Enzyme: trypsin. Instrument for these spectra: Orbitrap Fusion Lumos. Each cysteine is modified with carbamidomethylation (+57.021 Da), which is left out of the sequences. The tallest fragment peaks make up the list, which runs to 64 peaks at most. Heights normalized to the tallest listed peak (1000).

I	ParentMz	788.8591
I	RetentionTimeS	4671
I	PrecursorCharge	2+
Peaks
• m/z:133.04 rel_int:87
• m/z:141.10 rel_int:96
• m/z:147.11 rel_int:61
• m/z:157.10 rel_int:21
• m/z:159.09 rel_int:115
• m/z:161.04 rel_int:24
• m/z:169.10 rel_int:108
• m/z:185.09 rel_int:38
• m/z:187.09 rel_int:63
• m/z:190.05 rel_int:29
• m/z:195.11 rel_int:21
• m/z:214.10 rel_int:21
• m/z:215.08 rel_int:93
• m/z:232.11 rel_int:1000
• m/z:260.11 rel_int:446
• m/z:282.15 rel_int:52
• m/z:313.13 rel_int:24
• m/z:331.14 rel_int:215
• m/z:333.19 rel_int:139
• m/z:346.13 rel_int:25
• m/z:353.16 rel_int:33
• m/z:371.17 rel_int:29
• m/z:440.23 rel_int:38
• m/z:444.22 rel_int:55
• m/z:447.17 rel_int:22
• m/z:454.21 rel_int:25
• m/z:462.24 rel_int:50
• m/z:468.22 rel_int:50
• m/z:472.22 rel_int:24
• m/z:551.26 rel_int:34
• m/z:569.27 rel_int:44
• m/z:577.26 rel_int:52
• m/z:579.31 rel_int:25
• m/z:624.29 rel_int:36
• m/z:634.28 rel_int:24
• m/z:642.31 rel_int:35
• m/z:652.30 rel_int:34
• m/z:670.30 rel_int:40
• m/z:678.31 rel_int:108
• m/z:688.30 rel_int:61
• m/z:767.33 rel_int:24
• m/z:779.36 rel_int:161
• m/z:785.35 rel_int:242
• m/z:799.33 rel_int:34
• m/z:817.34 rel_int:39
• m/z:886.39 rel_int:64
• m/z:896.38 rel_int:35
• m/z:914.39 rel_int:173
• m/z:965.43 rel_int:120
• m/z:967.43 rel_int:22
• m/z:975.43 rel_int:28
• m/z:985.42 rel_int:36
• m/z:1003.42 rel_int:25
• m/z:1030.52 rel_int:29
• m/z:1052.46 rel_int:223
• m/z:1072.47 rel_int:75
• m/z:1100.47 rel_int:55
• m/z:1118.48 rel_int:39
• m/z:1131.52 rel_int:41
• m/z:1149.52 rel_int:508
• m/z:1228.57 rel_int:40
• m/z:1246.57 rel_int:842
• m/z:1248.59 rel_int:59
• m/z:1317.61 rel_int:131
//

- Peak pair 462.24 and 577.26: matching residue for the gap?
  The interval measures 115.02 and matches aspartate (D), residue mass 115.03.

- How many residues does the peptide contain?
  Its length is 13 residues.

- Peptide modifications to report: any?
  No.

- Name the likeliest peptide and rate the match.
  CVAPPSWTTDEWK
P(correct): 99%

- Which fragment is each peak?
  y1 147.11 | y2 333.19 | y3 462.24 | y4 577.26 | y5 678.31 | y6 779.36 | y7 965.43 | y8 1052.46 | y9 1149.52 | y10 1246.57 | y11 1317.61 | b2 260.11 | b3 331.14 | y3-H2O 444.22 | y9-H2O 1131.52 | y10-H2O 1228.57 | b3-H2O 313.13 | a1 133.04 | a2 232.11 | internal AP-CO 141.10 | internal PS-CO 157.10 | internal AP 169.10 | internal PS 185.09 | internal PP 195.11 | internal PPS 282.15 | internal TDE 346.13 | internal PSW-H2O 353.16 | internal PSW 371.17 | internal TTDE 447.17 | internal PPSW 468.22 | internal PSWT 472.22 | internal PPSWT 569.27 | internal PSWTTD 688.30 | immonium W 159.09

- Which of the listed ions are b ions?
  b2 and b3.

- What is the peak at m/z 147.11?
  The ion observed at m/z 147.11 is y1. It represents the last residue (K), charge 1+.

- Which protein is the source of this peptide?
  Uncharacterized protein (g.39664, A0A1B6ENN4, Cuerna arida), residues 167 to 179; number of other genes with the same peptide: 1.

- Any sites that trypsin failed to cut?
  None were missed.